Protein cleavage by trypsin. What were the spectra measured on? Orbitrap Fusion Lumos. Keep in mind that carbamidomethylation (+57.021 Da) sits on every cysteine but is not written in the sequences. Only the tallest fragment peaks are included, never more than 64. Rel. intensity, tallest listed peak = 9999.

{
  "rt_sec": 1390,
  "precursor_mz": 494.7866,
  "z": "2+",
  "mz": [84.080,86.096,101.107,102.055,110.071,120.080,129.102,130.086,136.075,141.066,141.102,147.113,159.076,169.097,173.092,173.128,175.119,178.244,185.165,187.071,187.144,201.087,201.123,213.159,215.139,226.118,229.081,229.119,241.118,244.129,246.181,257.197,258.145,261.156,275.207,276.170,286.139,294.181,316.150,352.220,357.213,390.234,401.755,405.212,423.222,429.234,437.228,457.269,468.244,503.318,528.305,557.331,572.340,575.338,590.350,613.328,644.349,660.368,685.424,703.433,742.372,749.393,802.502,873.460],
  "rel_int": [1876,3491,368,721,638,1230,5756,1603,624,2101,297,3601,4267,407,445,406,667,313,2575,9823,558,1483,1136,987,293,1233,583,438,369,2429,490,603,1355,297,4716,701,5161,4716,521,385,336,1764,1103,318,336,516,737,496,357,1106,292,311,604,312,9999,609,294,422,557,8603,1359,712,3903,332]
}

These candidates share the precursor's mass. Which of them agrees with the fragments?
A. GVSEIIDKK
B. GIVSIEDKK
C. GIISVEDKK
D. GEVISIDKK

The answer is D. In terms of matched b and y ions, the counts are 5 for A, 4 for B, 3 for C and 11 for D.

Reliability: secure
Marked peaks: 84.080 (imm(K-NH3)) | 86.096 (imm(L/I)) | 101.107 (imm(K)) | 102.055 (imm(E)) | 129.102 (y1-H2O) | 130.086 (y1-NH3) | 147.113 (y1) | 159.076 (a2) | 173.128 (int. IS-CO) | 185.165 (int. VI-CO) | 187.071 (b2) | 201.123 (int. IS) | 213.159 (int. VI) | 229.119 (int. EV) | 244.129 (int. DK) | 257.197 (y2-H2O) | 258.145 (a3) | 275.207 (y2) | 286.139 (b3) | 316.150 (int. SID) | 352.220 (y6²⁺) | 357.213 (int. IDK) | 390.234 (y3) | 401.755 (y7²⁺) | 429.234 (int. EVIS) | 457.269 (y8-H2O²⁺) | 468.244 (b5-H2O) | 503.318 (y4) | 572.340 (y5-H2O) | 590.350 (y5) | 685.424 (y6-H2O) | 703.433 (y6) | 802.502 (y7)